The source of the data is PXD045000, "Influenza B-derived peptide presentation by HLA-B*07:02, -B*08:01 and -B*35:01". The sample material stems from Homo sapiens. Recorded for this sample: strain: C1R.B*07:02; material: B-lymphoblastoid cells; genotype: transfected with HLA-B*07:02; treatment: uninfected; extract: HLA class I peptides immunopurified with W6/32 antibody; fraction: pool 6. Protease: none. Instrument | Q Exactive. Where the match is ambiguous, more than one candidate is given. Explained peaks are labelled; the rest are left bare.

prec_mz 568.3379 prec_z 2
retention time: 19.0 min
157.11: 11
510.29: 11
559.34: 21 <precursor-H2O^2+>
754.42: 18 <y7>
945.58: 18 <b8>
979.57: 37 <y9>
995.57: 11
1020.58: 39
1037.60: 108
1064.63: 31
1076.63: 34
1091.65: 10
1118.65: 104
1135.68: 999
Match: RPKPPNVRTA, probability 0.90
Species: Homo sapiens | Observed mass: 1134.661 Da